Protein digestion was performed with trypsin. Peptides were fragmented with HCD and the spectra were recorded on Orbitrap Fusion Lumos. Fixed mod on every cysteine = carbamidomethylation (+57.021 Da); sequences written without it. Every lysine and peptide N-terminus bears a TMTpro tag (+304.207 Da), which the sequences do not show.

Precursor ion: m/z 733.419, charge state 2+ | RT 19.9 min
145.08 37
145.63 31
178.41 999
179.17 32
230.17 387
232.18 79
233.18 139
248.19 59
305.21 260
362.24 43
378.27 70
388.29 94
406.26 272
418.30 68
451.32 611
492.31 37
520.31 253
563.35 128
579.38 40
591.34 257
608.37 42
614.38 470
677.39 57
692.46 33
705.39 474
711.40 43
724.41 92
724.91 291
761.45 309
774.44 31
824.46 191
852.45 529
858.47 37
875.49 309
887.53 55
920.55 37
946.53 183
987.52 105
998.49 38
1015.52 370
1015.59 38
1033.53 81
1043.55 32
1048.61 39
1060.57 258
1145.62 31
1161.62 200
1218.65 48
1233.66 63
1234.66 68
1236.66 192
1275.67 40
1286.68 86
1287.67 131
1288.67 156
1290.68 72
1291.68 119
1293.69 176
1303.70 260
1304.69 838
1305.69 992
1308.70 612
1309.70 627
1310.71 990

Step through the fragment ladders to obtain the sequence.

The precursor at m/z 733.419 with charge 2+ has a neutral mass of 1464.823 Da.

Start at 19.018 (water plus a proton) and follow the y series from the C-terminus:
y1 451.32: +432.30 = K(+304.21)
y2 614.38: +163.06 = Y
y3 761.45: +147.07 = F
y4 875.49: +114.04 = N
y5 946.53: +71.04 = A
y6 1060.57: +114.04 = N
Delta (MH+ - last y): 405.26 = T with the terminal +304.21

Here is the b series, read from the N-terminus and starting from a proton (1.007):
b1 406.26: +405.25 = T with the terminal +304.21
b2 520.31: +114.05 = N
b3 591.34: +71.03 = A
b4 705.39: +114.05 = N
b5 852.45: +147.06 = F
b6 1015.52: +163.07 = Y
Remaining mass between the last b ion and MH+ - H2O: 432.30 = K(+304.21)

So the match is TNANFYK, and its mass works out to 1464.822 Da.

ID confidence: high, 99%
Interpreted peaks: y1 at 451.32, y2 at 614.38, y3 at 761.45, y4 at 875.49, y5 at 946.53, y6 at 1060.57, b1 at 406.26, b2 at 520.31, b3 at 591.34, b4 at 705.39, b5 at 852.45, b6 at 1015.52, y4-NH3 at 858.47, y6-NH3 at 1043.55, b6-NH3 at 998.49, a1 at 378.27, a2 at 492.31, a3 at 563.35, a4 at 677.39, a5 at 824.46, a6 at 987.52, precursor-H2O²⁺ at 724.41, precursor-NH3²⁺ at 724.91, cleaved tag at 305.21